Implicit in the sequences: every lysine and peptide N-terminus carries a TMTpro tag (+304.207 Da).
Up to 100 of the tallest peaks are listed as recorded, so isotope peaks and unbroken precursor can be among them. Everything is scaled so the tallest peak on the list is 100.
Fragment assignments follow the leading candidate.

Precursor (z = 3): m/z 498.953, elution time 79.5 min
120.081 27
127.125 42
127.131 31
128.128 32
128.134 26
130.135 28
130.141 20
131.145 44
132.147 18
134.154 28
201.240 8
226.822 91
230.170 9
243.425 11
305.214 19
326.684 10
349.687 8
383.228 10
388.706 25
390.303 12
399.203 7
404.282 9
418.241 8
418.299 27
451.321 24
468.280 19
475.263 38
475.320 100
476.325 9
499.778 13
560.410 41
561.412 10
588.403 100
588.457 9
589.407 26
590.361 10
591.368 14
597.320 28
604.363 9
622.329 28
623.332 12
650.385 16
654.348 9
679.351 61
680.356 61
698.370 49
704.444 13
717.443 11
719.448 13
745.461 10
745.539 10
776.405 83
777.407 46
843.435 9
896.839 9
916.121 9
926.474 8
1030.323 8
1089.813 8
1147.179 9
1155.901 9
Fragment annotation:
418.241,y4
475.263,y5 +G
622.329,y6 +F
679.351,y7 +G
776.405,y8 +P
388.706,y8++
418.299,b1 +L
475.320,b2 +G
588.403,b3 +I
719.448,b4 +M
390.303,a1
560.410,a3
399.203,internal-GIMP
120.081,imm. F
305.214,tag ion
127.125,reporter
127.131,reporter
128.128,reporter
128.134,reporter
130.135,reporter
130.141,reporter
131.145,reporter
132.147,reporter
134.154,reporter
476.325,b2 isotope
561.412,a3 isotope
589.407,b3 isotope
623.332,y6 isotope
777.407,y8 isotope
Top candidate: LGIMPGFGGSVR (secure)
Modified residues: only the fixed ones; Bond coverage: 8 of 11; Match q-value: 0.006

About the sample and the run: Proteolysis was carried out with trypsin. The measurements were made on Orbitrap Fusion Lumos.